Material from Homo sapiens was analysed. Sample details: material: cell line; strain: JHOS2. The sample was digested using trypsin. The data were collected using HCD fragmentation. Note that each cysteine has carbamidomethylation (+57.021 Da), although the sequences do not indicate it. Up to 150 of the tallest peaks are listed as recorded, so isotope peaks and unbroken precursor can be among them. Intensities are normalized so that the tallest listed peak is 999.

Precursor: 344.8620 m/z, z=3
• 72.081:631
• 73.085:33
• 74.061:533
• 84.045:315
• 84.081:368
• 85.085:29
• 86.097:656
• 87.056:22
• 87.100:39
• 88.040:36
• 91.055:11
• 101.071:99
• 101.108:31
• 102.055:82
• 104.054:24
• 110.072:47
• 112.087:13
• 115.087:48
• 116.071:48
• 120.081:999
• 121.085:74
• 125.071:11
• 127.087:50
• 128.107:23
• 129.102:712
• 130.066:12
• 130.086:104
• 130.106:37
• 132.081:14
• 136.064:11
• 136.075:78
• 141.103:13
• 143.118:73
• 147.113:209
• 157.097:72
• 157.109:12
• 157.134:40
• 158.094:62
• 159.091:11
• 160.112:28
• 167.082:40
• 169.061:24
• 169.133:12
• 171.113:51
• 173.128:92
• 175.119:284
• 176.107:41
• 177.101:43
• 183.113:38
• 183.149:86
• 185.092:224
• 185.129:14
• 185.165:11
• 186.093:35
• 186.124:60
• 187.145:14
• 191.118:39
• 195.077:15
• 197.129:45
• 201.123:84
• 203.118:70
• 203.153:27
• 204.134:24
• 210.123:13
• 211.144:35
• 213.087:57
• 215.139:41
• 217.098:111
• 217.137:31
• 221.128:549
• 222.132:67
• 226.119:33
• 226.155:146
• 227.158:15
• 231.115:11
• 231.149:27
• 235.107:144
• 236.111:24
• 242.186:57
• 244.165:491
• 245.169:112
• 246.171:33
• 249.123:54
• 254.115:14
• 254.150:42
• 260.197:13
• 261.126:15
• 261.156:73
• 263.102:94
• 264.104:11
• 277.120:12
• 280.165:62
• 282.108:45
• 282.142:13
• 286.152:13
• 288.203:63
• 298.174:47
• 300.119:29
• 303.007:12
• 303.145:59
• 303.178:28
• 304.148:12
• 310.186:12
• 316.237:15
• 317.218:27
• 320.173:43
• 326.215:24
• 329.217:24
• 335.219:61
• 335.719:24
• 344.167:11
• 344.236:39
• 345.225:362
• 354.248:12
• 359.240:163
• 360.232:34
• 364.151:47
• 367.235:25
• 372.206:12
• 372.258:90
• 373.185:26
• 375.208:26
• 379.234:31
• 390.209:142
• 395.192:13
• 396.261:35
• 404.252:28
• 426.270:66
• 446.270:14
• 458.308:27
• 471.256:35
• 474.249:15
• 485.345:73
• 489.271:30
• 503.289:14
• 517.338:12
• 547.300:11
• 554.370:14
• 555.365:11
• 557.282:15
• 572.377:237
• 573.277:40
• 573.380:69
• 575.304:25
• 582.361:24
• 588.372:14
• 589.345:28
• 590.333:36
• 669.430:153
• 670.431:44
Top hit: TFDPSLKPK
Conf.: secure
Calculated monoisotopic mass: 1031.5651 Da; Error: -0.9 ppm; Matched intensity: 61%; Backbone bonds with an ion: 7 of 8; Protein match: tRNA-dihydrouridine(16/17) synthase [NAD(P)(+)]-like (DUS1L, Q6P1R4); Protein positions: 383-391; Observed mass: 1031.564 Da; Order taken from the database: T1-F2
Fragment annotation: y1 = 147.113, y1²⁺ = 74.061, y2 = 244.165, y3 = 372.258, y4 = 485.345, y5 = 572.377, y6 = 669.430, y6²⁺ = 335.219, b2 = 249.123, b3 = 364.151, y1-H2O = 129.102, y1-NH3 = 130.086, y2-H2O = 226.155, y3-H2O = 354.248, y5-H2O = 554.370, y6-H2O²⁺ = 326.215, b2-H2O = 231.115, a2 = 221.128, int PS-CO = 157.097, int PS-H2O = 167.082, int SL-CO = 173.128, int SL-H2O = 183.113, int PS = 185.092, int SL = 201.123, int DP = 213.087, int FD-CO = 235.107, int LK = 242.186, int FD = 263.102, int PSL-H2O = 280.165, int DPS-H2O = 282.108, int PSL = 298.174, int DPS = 300.119, int SLK = 329.217, int PSLK = 426.270, imm(K-NH3) = 84.081, imm(L/I) = 86.097, imm(D) = 88.040, imm(K) = 101.108, imm(F) = 120.081, imm(K-NH3) isotope = 85.085, imm(L/I) isotope = 87.100, imm(F) isotope = 121.085, y1-H2O isotope = 130.106, a2 isotope = 222.132, y2-H2O isotope = 227.158, int FD-CO isotope = 236.111, y2 isotope = 245.169, y2 2nd isotope = 246.171, int FD isotope = 264.104, y6²⁺ isotope = 335.719, y5 isotope = 573.380, y6 isotope = 670.431